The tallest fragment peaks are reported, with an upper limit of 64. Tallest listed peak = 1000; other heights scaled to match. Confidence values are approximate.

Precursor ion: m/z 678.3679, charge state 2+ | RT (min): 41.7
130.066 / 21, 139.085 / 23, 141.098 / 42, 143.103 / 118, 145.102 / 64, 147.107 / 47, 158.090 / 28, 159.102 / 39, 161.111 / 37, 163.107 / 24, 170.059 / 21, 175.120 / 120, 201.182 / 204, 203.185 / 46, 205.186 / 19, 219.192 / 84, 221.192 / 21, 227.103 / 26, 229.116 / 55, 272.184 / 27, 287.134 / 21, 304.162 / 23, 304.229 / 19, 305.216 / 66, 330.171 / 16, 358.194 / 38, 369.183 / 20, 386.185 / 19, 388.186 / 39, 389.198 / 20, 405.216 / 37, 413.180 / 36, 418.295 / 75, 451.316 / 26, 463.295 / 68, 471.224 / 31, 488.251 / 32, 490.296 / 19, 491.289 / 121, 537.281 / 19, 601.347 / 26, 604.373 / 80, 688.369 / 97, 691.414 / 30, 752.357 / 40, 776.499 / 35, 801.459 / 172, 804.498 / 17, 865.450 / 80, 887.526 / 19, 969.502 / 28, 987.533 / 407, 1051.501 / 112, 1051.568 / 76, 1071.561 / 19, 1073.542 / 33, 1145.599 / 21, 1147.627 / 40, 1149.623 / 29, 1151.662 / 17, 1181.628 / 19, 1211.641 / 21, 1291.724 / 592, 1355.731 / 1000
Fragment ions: y1 (175.120); y2 (304.162); y3 (405.216); y6 (752.357); y7 (865.450); b1 (491.289); b2 (604.373); b3 (691.414); b4 (804.498); b7 (1181.628); y1-NH3 (158.090); y2-NH3 (287.134); y3-NH3 (388.186); y4-CH4SO (488.251); y6-CH4SO (688.369); a1 (463.295); a4 (776.499); precursor (1355.731); tag ion (305.216)
Candidate: [+304.2054]-WISIM[+15.9949]TER - 0.99
PTMs: an iTRAQ 8-plex tag on the N-terminus and oxidation on M5
Formula: C53[13C]7H98N15[15N]O17S
Calculated monoisotopic mass: 1354.7222 Da
Share of listed intensity explained: 41%
Order taken from the database: none

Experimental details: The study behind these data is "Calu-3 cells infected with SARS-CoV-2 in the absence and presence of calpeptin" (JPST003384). The material is from Homo sapiens. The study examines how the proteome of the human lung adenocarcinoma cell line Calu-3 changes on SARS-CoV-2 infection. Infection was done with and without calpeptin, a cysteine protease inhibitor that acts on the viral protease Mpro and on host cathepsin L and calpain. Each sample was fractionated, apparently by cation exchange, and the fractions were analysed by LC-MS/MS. Recorded for this sample: strain: Calu-3; material: cells. Proteolysis: trypsin. The experiment used TripleTOF 5600 as its mass spectrometer.